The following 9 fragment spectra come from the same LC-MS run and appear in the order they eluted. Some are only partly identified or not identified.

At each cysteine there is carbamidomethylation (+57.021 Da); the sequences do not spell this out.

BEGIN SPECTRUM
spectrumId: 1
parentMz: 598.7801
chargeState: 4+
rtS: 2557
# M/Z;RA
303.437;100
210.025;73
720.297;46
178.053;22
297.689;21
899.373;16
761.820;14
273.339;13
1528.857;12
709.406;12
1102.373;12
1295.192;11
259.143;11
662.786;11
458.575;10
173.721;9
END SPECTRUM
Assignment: unknown
Precursor neutral mass: 2391.091 Da

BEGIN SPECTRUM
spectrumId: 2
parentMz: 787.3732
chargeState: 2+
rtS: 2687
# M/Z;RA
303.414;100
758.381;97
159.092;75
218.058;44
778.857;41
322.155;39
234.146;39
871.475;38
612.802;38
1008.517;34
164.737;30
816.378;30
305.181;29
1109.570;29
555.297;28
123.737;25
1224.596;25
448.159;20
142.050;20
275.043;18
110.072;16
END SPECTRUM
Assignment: WYDTHLHTSQASK, probability 99%
Formula: C70H100N20O22
Share of listed intensity explained: 68%
Precursor neutral mass: 1572.732 Da
Interpreted peaks: 234.146 [y2+ +SK] | 305.181 [y3+ +A] | 758.381 [y7+] | 871.475 [y8+ +L] | 1008.517 [y9+ +H] | 1109.570 [y10+ +T] | 555.297 [y10++] | 1224.596 [y11+ +D] | 612.802 [y11++] | 816.378 [b6+] | 322.155 [a2+] | 778.857 [p-NH3++] | 110.072 [Imm-H] | 159.092 [Imm-W]

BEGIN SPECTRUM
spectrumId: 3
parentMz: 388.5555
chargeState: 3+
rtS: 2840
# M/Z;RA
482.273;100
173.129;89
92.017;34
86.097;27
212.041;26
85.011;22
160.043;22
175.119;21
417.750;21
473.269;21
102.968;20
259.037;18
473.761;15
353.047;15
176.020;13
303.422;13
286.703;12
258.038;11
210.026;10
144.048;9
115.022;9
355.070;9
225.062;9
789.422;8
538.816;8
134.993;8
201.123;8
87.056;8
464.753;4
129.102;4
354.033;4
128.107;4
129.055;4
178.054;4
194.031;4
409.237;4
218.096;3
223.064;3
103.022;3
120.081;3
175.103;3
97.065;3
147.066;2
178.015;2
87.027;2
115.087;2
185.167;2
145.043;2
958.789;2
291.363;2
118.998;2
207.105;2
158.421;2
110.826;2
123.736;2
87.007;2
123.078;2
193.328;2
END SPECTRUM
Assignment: SIEFDRLKR, probability 80%
Precursor neutral mass: 1162.645 Da
Interpreted peaks: 175.119 [y1+ +R] | 286.703 [y4++ +RLK] | 417.750 [y6++ +FD] | 482.273 [y7++ +E] | 538.816 [y8++ +I] | 201.123 [b2+ +SI] | 409.237 [y6-NH3++] | 473.269 [y7-H2O++] | 473.761 [y7-NH3++] | 173.129 [a2+] | 86.097 [Imm-L/I] | 120.081 [Imm-F]

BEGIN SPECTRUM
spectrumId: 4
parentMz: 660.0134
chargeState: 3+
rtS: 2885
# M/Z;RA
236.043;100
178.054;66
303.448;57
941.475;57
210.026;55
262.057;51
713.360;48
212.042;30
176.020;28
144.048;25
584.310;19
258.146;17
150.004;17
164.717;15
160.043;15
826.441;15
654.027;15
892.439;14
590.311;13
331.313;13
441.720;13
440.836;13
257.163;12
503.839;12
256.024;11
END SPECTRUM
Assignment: ARQVEEIDKQTEYLQK, probability 90%
Formula: C85H140N24O30
Share of listed intensity explained: 27%
Precursor neutral mass: 1977.018 Da
Interpreted peaks: 584.310 [b5+] | 713.360 [b6+ +E] | 826.441 [b7+ +I] | 941.475 [b8+ +D] | 257.163 [y2-H2O+] | 258.146 [y2-NH3+] | 892.439 [y7-NH3+] | 590.311 [b10-H2O++]

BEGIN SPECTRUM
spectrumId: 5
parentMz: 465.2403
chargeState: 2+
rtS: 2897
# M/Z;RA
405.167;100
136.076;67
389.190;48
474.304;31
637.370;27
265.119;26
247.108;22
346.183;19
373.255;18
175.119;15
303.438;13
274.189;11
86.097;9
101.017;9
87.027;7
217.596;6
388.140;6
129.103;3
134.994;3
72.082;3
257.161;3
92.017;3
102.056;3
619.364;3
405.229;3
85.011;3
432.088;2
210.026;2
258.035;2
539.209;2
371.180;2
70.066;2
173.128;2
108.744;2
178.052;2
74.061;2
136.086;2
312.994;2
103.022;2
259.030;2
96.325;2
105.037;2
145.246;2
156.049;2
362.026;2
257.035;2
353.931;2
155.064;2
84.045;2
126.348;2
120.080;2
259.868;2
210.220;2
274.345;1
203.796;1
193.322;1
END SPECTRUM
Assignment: EYYTVVR, probability 85%
Formula: C43H64N10O13
Share of listed intensity explained: 41%
Precursor neutral mass: 928.466 Da
Interpreted peaks: 175.119 [y1+ +R] | 274.189 [y2+ +V] | 373.255 [y3+ +V] | 474.304 [y4+ +T] | 637.370 [y5+ +Y] | 257.161 [y2-NH3+] | 619.364 [y5-H2O+] | 539.209 [b4-H2O+] | 102.056 [a1+] | 265.119 [a2+] | 72.082 [Imm-V] | 74.061 [Imm-T] | 84.045 [Imm-E-H2O] | 136.076 [Imm-Y]

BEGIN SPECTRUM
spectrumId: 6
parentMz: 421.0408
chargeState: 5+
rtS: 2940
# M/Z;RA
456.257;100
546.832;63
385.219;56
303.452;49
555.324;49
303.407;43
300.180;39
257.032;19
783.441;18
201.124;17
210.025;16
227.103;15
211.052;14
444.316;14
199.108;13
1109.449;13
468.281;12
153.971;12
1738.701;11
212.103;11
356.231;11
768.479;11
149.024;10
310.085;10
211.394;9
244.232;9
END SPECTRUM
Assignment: no reliable match
Precursor neutral mass: 2100.168 Da

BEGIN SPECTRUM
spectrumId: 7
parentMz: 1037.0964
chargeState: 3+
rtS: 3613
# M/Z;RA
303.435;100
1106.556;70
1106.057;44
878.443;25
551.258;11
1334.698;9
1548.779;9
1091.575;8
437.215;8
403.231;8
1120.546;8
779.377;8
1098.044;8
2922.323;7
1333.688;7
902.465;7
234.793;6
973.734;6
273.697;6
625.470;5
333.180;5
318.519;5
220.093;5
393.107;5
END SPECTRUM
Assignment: no confident match
Precursor neutral mass: 3108.267 Da

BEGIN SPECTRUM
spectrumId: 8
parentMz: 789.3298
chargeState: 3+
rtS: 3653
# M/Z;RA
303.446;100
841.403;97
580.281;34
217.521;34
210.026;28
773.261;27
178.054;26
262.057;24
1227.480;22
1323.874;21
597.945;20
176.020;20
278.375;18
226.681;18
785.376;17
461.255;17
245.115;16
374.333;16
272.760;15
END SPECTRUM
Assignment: no confident match
Precursor neutral mass: 2364.968 Da

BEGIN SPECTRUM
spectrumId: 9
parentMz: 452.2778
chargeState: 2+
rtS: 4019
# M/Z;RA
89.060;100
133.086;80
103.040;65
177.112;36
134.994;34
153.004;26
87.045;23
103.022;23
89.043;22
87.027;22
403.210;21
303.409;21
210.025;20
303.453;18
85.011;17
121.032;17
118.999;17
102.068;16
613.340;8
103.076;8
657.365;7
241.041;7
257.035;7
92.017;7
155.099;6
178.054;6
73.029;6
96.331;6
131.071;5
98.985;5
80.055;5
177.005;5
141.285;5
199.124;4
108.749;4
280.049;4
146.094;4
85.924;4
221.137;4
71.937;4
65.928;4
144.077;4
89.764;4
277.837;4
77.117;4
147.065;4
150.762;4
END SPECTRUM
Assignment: no reliable match
Precursor neutral mass: 902.541 Da

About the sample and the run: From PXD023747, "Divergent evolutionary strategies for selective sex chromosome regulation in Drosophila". This one is from Drosophila virilis. Sample details: treatment: FLAG-only control pull-down; extract: anti-FLAG affinity purification, on-bead tryptic digest. The proteins underwent trypsin digestion. Fragment spectra were generated by HCD and measured on Q Exactive HF.